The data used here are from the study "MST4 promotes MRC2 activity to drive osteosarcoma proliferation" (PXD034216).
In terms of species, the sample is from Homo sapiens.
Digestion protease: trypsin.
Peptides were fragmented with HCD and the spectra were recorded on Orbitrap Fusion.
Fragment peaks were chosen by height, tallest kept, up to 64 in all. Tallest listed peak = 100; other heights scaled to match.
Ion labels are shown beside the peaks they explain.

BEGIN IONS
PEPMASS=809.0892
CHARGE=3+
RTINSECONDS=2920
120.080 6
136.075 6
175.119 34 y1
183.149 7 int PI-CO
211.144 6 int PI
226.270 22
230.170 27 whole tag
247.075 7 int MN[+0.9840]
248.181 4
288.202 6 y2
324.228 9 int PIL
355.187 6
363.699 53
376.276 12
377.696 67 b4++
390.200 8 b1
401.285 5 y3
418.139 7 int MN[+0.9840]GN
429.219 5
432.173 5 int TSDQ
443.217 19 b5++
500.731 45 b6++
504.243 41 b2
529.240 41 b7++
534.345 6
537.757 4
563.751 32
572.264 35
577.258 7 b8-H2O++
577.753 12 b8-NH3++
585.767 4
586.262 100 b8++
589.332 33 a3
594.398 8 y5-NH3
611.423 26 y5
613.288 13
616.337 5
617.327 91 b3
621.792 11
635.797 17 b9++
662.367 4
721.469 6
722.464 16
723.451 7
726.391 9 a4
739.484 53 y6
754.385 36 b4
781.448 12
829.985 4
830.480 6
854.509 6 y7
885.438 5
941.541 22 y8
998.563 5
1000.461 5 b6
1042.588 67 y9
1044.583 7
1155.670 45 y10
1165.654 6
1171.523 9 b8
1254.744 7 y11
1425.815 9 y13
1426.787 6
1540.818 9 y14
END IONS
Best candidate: [+229.1629]-C[+57.0215]NLHMN[+0.9840]GNVITSDQPILLR (confidence 99%)
Formula: C100[13C]4H174N29[15N]O32S2
Theoretical neutral mass: 2424.2456 Da
Mass error: +0.1 ppm
Matched intensity: 75%
Cleavages seen: 17 of 18
Precursor neutral mass: 2424.246 Da
Order not shown by the fragments: P15-I16